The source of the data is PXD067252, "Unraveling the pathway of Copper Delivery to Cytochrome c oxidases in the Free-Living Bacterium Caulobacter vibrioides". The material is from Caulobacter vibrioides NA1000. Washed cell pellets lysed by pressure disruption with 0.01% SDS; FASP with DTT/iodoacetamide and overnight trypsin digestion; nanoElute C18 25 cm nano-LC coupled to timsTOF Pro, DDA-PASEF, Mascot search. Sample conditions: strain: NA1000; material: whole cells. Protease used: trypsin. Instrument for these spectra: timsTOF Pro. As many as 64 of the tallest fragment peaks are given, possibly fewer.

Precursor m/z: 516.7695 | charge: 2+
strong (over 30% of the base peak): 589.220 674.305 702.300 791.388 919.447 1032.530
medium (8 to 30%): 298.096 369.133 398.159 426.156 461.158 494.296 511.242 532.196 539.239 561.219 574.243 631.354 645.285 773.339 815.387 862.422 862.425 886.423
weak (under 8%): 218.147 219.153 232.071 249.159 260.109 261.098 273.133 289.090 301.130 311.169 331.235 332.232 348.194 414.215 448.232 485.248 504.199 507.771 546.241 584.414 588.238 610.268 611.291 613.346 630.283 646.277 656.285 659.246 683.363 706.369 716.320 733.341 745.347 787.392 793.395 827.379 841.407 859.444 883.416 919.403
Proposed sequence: LGAC[Carbamidomethyl]HYLAK, 0.99
Mods: carbamidomethylation on C4 | Molecular formula: C46H73N13O12S | Calculated mass: 1031.5222 Da | Mass error: +2.1 ppm | Explained intensity: 73% | Backbone bonds with an ion: 8 of 8 | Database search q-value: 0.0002 | Protein's organism: Caulobacter vibrioides | Order not fixed by the main ion series: none
Annotation:
  218.147 y2
  273.133 int. HY-CO
  298.096 int. C[Carbamidomethyl]H
  301.130 int. HY
  331.235 y3
  348.194 int. YLA
  369.133 int. AC[Carbamidomethyl]H
  414.215 int. HYL
  426.156 int. GAC[Carbamidomethyl]H
  461.158 int. C[Carbamidomethyl]HY
  485.248 int. HYLA
  494.296 y4
  511.242 a5
  532.196 int. AC[Carbamidomethyl]HY
  539.239 b5
  574.243 int. C[Carbamidomethyl]HYL
  631.354 y5
  674.305 a6
  702.300 b6
  787.392 a7
  791.388 y6
  815.387 b7
  862.425 y7
  886.423 b8
  919.447 y8
  1032.530 parent